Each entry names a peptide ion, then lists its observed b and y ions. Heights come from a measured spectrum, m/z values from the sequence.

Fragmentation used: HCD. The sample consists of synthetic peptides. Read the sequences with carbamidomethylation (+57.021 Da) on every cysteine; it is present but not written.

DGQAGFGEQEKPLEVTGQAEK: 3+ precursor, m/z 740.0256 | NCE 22
147.113 | 2 y1
173.056 | 5 b2
301.114 | 28 b3
347.193 | 2 y3
372.151 | 24 b4
429.173 | 7 b5
532.273 | 5 y5
536.288 | 13 y10 2+
574.254 | 2 b11 2+
576.241 | 9 b6
600.335 | 6 y11 2+
633.320 | 7 y6
664.856 | 3 y12 2+
679.323 | 2 b13 2+
728.886 | 7 y13 2+
732.389 | 6 y7
743.844 | 3 b14 2+
762.305 | 2 b8
793.407 | 9 y14 2+
821.918 | 58 y15 2+
843.902 | 2 b16 2+
861.431 | 7 y8
890.364 | 2 b9
895.452 | 29 y16 2+
923.963 | 100 y17 2+
959.481 | 68 y18 2+
974.515 | 2 y9
1019.406 | 5 b10
1023.511 | 2 y19 2+
1052.021 | 2 y20 2+
1071.568 | 12 y10
1147.501 | 2 b11

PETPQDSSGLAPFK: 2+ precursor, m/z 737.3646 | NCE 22
147.113 | 3 y1
227.103 | 40 b2
328.150 | 82 b3
391.234 | 38 y3
462.271 | 14 y4
525.267 | 1 y10 2+
553.262 | 4 b5
573.793 | 24 y11 2+
624.317 | 64 y12 2+
632.377 | 4 y6
668.289 | 19 b6
719.409 | 5 y7
755.321 | 2 b7
806.441 | 21 y8
921.468 | 9 y9
1012.458 | 8 b10
1049.526 | 4 y10
1083.495 | 23 b11
1146.579 | 100 y11
1247.627 | 38 y12
1327.616 | 2 b13
1376.669 | 1 y13

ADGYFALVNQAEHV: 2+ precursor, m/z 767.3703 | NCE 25
187.071 | 7 b2
244.093 | 26 b3
255.145 | 22 y2
384.188 | 10 y3
407.156 | 33 b4
455.225 | 21 y4
554.225 | 30 b5
564.296 | 11 y10 2+
583.283 | 12 y5
625.262 | 28 b6
645.828 | 3 y11 2+
674.338 | 3 y12 2+
697.326 | 97 y6
708.831 | 3 b13 2+
738.346 | 24 b7
796.395 | 100 y7
837.414 | 13 b8
909.479 | 80 y8
951.457 | 2 b9
980.516 | 99 y9
1079.516 | 3 b10
1127.584 | 75 y10
1150.553 | 1 b11
1290.648 | 2 y11
1347.669 | 3 y12

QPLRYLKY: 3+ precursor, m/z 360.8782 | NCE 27
182.081 | 62 y1
310.176 | 31 y2
371.716 | 58 y5 2+
386.229 | 23 b6 2+
423.260 | 8 y3
428.258 | 14 y6 2+
450.277 | 100 b7 2+
476.784 | 12 y7 2+
586.324 | 7 y4
771.451 | 6 b6

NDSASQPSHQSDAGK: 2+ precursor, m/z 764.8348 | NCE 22
230.077 | 8 b2
275.171 | 23 y3
388.146 | 8 b4
603.237 | 15 b6
650.300 | 62 y13 2+
926.433 | 100 y9
1141.523 | 15 y11
1254.498 | 23 b12

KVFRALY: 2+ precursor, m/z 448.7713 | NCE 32
182.081 | 13 y1
228.171 | 3 b2
358.234 | 3 b6 2+
522.303 | 7 y4
531.340 | 2 b4
602.377 | 3 b5
669.372 | 100 y5
715.461 | 6 b6
768.440 | 96 y6

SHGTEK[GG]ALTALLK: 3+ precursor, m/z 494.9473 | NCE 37
147.113 | 43 y1
187.144 | 4 y3 2+
225.098 | 100 b2
260.197 | 43 y2
282.120 | 15 b3
373.281 | 19 y3
377.678 | 3 b6 2+
383.167 | 17 b4
413.196 | 2 b7 2+
444.318 | 25 y4
512.210 | 31 b5
520.262 | 4 b9 2+
545.366 | 65 y5
658.450 | 51 y6
729.487 | 43 y7
754.348 | 7 b6
825.385 | 8 b7

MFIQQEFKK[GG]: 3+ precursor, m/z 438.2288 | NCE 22
261.156 | 29 y1
268.663 | 5 y3 2+
279.116 | 100 b2
333.184 | 1 y4 2+
389.251 | 9 y2
392.200 | 18 b3
397.214 | 9 y5 2+
461.243 | 48 y6 2+
517.785 | 98 y7 2+
520.259 | 12 b4
536.319 | 33 y3
591.319 | 93 y8 2+
648.317 | 9 b5
665.362 | 27 y4
793.420 | 64 y5
921.479 | 22 y6
924.428 | 2 b7

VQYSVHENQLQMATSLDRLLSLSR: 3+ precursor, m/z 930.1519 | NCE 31
175.119 | 19 y1
228.134 | 62 b2
391.198 | 12 b3
422.772 | 16 y7 2+
462.267 | 3 y4
478.230 | 9 b4
666.386 | 6 y12 2+
714.357 | 9 b6
795.935 | 12 y14 2+
843.400 | 6 b7
844.536 | 9 y7
852.477 | 16 y15 2+
916.507 | 12 y16 2+
973.528 | 44 y17 2+
1038.049 | 53 y18 2+
1085.501 | 6 b9
1106.579 | 100 y19 2+
1107.552 | 41 b19 2+
1156.113 | 19 y20 2+
1199.629 | 31 y21 2+
1281.161 | 44 y22 2+

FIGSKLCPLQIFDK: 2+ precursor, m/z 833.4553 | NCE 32
147.113 | 33 y1
261.160 | 48 b2
262.140 | 48 y2
318.181 | 17 b3
403.715 | 2 b7 2+
405.213 | 11 b4
409.208 | 74 y3
508.784 | 4 b9 2+
522.292 | 44 y4
533.308 | 16 b5
567.305 | 2 y9 2+
572.813 | 13 b10 2+
631.352 | 17 y10 2+
646.392 | 30 b6
650.351 | 20 y5
674.868 | 12 y11 2+
703.379 | 44 y12 2+
759.921 | 20 y13 2+
760.403 | 14 b13 2+
763.435 | 7 y6
806.423 | 36 b7
860.488 | 100 y7
903.476 | 2 b8
1016.560 | 15 b9
1020.518 | 77 y8
1133.602 | 70 y9
1144.618 | 30 b10
1257.702 | 16 b11
1261.697 | 19 y10
1348.729 | 8 y11
1404.771 | 5 b12
1405.751 | 55 y12
1519.798 | 9 b13

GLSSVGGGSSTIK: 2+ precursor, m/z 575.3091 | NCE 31
147.113 | 26 y1
171.113 | 24 b2
258.145 | 11 b3
260.197 | 22 y2
345.177 | 2 b4
361.245 | 3 y3
403.224 | 6 y9 2+
444.245 | 2 b5
448.277 | 2 y4
490.256 | 1 y11 2+
535.309 | 1 y5
592.330 | 6 y6
649.352 | 19 y7
706.373 | 100 y8
805.441 | 21 y9
892.473 | 15 y10
979.505 | 17 y11

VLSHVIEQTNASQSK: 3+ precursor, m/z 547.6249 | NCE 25
147.113 | 5 y1
213.160 | 25 b2
234.145 | 15 y2
260.640 | 2 y5 2+
268.663 | 1 b5 2+
300.192 | 2 b3
317.661 | 9 y6 2+
325.205 | 5 b6 2+
362.203 | 6 y3
368.185 | 16 y7 2+
389.727 | 21 b7 2+
432.215 | 7 y8 2+
437.251 | 18 b4
449.235 | 56 y4
453.756 | 30 b8 2+
496.736 | 2 y9 2+
504.280 | 19 b9 2+
520.273 | 73 y5
536.319 | 26 b5
553.278 | 2 y10 2+
561.301 | 7 b10 2+
596.820 | 13 b11 2+
634.315 | 100 y6
649.403 | 37 b6
671.341 | 2 y12 2+
714.857 | 28 y13 2+
735.363 | 64 y7
771.400 | 12 y14 2+
778.446 | 45 b7
863.422 | 10 y8
906.504 | 29 b8
992.464 | 4 y9
1007.552 | 7 b9
1105.548 | 3 y10
1204.617 | 2 y11